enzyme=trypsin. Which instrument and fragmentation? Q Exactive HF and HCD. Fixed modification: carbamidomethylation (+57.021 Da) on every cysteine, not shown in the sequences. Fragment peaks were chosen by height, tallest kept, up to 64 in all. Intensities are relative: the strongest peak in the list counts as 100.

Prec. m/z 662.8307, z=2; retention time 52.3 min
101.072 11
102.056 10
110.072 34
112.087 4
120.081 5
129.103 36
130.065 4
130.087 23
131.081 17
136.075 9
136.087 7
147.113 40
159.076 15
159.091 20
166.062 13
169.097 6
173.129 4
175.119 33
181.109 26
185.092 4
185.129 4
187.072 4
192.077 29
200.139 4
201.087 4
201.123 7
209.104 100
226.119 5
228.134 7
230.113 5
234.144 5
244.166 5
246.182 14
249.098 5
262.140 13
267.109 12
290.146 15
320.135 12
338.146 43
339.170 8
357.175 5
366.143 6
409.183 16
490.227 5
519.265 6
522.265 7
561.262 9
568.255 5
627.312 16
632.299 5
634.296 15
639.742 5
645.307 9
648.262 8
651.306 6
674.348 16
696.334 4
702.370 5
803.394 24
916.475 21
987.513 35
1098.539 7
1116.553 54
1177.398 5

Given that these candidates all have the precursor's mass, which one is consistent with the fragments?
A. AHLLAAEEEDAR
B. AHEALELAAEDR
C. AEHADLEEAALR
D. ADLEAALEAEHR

Which one? B, AHEALELAAEDR.

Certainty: 99%
Annotated peaks:
- E immonium, 102.056
- H immonium, 110.072
- R-NH3 immonium, 112.087
- y1, 175.119
- a2, 181.109
- int AL, 185.129
- int EA, 201.087
- b2, 209.104
- int HE-H2O, 249.098
- int HE, 267.109
- y2, 290.146
- b3-H2O, 320.135
- b3, 338.146
- b4, 409.183
- y4, 490.227
- b5, 522.265
- y5, 561.262
- y11++, 627.312
- b6, 651.306
- y6, 674.348
- y7, 803.394
- y8, 916.475
- y9, 987.513
- y10-H2O, 1098.539
- y10, 1116.553